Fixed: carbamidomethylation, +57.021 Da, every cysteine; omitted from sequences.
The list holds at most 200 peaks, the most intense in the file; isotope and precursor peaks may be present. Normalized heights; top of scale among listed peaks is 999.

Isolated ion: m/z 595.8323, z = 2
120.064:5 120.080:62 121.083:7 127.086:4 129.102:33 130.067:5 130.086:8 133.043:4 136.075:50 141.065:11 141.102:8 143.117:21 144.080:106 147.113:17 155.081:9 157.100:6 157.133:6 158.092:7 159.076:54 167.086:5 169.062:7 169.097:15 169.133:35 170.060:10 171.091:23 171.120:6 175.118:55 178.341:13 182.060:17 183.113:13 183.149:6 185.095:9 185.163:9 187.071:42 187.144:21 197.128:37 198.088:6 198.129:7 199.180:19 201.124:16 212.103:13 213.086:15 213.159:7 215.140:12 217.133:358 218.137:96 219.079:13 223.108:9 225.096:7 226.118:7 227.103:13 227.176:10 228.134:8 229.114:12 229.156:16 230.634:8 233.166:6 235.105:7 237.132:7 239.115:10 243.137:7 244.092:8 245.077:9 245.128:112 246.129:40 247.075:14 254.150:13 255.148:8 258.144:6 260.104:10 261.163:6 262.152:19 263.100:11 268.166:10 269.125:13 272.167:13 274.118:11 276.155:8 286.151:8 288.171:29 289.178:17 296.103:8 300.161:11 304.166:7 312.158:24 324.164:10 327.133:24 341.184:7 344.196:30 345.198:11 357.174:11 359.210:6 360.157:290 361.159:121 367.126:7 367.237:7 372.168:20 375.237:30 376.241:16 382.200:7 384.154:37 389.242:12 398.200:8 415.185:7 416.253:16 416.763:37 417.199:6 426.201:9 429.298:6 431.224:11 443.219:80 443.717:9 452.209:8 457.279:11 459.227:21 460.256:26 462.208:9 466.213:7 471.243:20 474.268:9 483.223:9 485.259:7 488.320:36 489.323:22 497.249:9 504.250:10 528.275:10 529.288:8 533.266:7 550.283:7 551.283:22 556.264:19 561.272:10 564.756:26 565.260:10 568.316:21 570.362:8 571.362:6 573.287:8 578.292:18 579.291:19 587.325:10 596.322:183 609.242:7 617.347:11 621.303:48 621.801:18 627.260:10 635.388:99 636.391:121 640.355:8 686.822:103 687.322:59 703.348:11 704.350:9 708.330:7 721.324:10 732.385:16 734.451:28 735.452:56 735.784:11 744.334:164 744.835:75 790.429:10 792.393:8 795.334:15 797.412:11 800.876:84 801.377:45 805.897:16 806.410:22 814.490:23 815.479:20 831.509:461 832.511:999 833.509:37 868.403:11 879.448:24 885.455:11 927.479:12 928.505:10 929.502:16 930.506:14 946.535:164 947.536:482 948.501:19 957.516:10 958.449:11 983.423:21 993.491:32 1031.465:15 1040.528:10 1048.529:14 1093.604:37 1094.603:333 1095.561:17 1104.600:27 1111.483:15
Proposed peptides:
* PFDPVFILSR, firm, 99%
Molecular formula: C58H87N13O14; Matched intensity: 31%; Bond coverage: 9 of 9; Observed mass: 1189.650 Da; Stretches of unproven order: none
Labelled peaks: 120.080 Imm-F | 121.083 Imm-F iso1 | 158.092 y1-NH3 | 175.118 y1 | 217.133 a2 | 218.137 a2 iso1 | 245.128 b2 | 246.129 b2 iso1 | 262.152 y2 | 312.158 int. DPV | 344.196 int. PVF | 345.198 int. PVF iso1 | 360.157 b3 | 361.159 b3 iso1 | 375.237 y3 | 376.241 y3 iso1 | 416.253 y7 2+ | 457.279 int. PVFI | 459.227 int. FDPV | 488.320 y4 | 489.323 y4 iso1 | 570.362 int. PVFIL | 587.325 precursor-NH3 2+ | 635.388 y5 | 703.348 b6 | 704.350 b6 iso1 | 734.451 y6 | 814.490 y7-NH3 | 831.509 y7 | 929.502 b8 | 930.506 b8 iso1 | 946.535 y8 | 1093.604 y9

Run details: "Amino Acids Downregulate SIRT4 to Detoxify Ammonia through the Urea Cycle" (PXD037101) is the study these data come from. Sampled organism(s): Mus musculus. Experimental condition: material: liver; extract: carbamyl-lysine peptide immunoenrichment. Digested with trypsin. Spectra from Orbitrap Fusion Lumos, fragmentation method HCD.